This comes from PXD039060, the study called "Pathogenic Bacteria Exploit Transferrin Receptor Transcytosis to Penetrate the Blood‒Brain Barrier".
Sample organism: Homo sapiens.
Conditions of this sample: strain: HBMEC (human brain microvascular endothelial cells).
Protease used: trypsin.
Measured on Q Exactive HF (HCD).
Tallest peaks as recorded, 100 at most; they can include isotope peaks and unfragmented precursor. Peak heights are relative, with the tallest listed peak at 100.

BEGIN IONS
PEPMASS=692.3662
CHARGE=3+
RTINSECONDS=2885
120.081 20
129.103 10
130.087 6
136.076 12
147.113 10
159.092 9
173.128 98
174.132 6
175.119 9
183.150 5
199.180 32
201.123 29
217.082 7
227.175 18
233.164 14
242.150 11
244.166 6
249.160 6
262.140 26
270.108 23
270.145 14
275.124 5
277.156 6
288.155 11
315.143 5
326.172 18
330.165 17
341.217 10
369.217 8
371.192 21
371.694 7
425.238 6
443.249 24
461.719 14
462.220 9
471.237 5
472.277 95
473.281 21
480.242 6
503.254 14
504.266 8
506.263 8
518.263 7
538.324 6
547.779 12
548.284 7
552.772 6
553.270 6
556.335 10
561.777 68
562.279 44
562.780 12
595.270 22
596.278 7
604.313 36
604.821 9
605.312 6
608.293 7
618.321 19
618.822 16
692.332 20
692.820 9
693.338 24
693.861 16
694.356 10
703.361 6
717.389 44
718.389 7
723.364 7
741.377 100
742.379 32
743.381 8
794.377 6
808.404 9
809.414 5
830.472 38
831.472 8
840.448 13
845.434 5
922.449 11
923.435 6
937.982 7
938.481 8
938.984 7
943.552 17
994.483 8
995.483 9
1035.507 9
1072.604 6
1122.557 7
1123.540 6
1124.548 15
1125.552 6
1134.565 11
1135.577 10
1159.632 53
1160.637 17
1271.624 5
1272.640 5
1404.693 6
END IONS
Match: SLSVFHHWQIVPGDPLDK (99%)
Calculated monoisotopic mass: 2074.0636 Da
Cleavages seen: 10 of 17
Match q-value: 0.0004
From protein: 116 kDa U5 small nuclear ribonucleoprotein component (EFTUD2, Q15029)
Residues: 897-914
Organism: Homo sapiens
Observed mass: 2074.077 Da
Order not fixed by the main ion series: S1-L2, V4-H7, P12-D14, P15-L16
Fragment matches: y(1) = 147.113 | y(2) = 262.140 | y(4) = 472.277 | y(7) = 741.377 | y(7)^2 = 371.192 | y(8) = 840.448 | y(16)^2 = 937.982 | b(2) = 201.123 | b(3) = 288.155 | b(7) = 808.404 | b(8) = 994.483 | b(9) = 1122.557 | b(9)^2 = 561.777 | b(10)^2 = 618.321 | y(1)-H2O = 129.103 | y(1)-NH3 = 130.087 | y(7)-H2O = 723.364 | b(3)-H2O = 270.145 | b(4)-H2O = 369.217 | b(9)-H2O^2 = 552.772 | a(2) = 173.128 | internal QI = 242.150 | internal PGD = 270.108 | internal HH = 275.124 | internal WQ = 315.143 | internal DPL = 326.172 | internal QIV = 341.217 | internal SVFH = 471.237 | internal PGDPL = 480.242 | internal PGDPLD = 595.270 | immonium F = 120.081 | immonium W = 159.092 | a(2) M+1 = 174.132 | y(7)^2 M+1 = 371.694 | y(4) M+1 = 473.281 | b(9)-H2O^2 M+1 = 553.270 | b(9)^2 M+1 = 562.279 | b(9)^2 M+2 = 562.780 | internal PGDPLD M+1 = 596.278 | b(10)^2 M+1 = 618.822 | y(7) M+1 = 742.379 | y(7) M+2 = 743.381 | b(7) M+1 = 809.414 | y(16)^2 M+1 = 938.481 | y(16)^2 M+2 = 938.984 | b(8) M+1 = 995.483